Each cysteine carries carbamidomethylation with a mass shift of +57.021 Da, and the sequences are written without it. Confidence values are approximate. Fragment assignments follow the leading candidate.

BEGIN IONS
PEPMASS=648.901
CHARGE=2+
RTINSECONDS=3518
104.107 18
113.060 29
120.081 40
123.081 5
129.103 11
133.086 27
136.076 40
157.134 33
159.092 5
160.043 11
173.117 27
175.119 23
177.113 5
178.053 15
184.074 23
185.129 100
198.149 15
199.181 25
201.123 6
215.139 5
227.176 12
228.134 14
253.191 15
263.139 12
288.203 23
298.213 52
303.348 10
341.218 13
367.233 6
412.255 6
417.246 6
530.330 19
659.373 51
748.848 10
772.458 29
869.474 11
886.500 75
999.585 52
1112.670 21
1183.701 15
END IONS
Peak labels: 185.129 -> b2, 886.500 -> y7, 298.213 -> b3, 999.585 -> y8, 659.373 -> y5, 157.134 -> a2, 772.458 -> y6, 199.181 -> internal LL-CO, 288.203 -> y2, 175.119 -> y1, 1112.670 -> y9, 530.330 -> y4, 1183.701 -> y10, 228.134 -> internal LN, 341.218 -> internal LLN, 227.176 -> internal LL, 869.474 -> y7-NH3, 412.255 -> internal ALLN, 417.246 -> y3
Call: IALLNIELELR (0.99)
Modified residues: none
Elemental formula: C59H105N15O17
Explained intensity: 63%
Bonds covered: 10 of 10
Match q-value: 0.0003
Measured neutral mass: 1295.787 Da

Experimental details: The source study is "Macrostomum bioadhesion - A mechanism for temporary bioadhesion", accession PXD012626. Species sampled: Macrostomum lignano. Sample conditions: strain: DV1; material: tail tissue; extract: deglycosylated. Cleaved with trypsin. Acquired on Q Exactive with HCD.